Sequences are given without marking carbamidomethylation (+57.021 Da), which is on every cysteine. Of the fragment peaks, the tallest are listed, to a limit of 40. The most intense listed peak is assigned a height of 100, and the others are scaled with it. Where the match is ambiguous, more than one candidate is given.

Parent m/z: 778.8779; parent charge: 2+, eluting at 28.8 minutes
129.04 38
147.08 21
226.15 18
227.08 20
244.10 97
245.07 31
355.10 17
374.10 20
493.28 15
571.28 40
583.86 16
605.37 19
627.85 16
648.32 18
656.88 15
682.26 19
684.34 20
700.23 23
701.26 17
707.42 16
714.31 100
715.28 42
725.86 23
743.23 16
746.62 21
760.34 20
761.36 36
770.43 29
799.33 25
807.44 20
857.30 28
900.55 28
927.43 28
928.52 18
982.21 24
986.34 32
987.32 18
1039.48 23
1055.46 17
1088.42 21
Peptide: [+42.0106]-SDEQQKVEPTEPK
Certainty: near certain
Not ruled out: none
Modifications: acetylation on the N-terminus
Error: +3.0 ppm
Backbone bonds with an ion: 10 of 12
Residues whose order the peaks leave open: P9-E11
Peak identities: 129.04 is y1-H2O, 147.08 is y1, 226.15 is y2-H2O, 227.08 is y2-NH3 or b2-H2O, 244.10 is y2, 355.10 is y3-H2O, 374.10 is b3, 571.28 is y5, 656.88 is y11 2+, 682.26 is y6-H2O, 700.23 is y6, 714.31 is y12 2+, 799.33 is y7, 857.30 is b7, 927.43 is y8, 928.52 is y8 isotope, 986.34 is b8, 987.32 is b8 isotope, 1055.46 is y9

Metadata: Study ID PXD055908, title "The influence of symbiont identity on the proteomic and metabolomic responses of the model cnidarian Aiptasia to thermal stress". The sample was prepared from Exaiptasia diaphana. Experimental condition: material: host tissue fraction (symbionts removed). Protease: trypsin. The spectra come from Orbitrap Fusion Lumos, and fragmentation was by HCD. Fragment masses are of low resolution, good to about 0.5 m/z.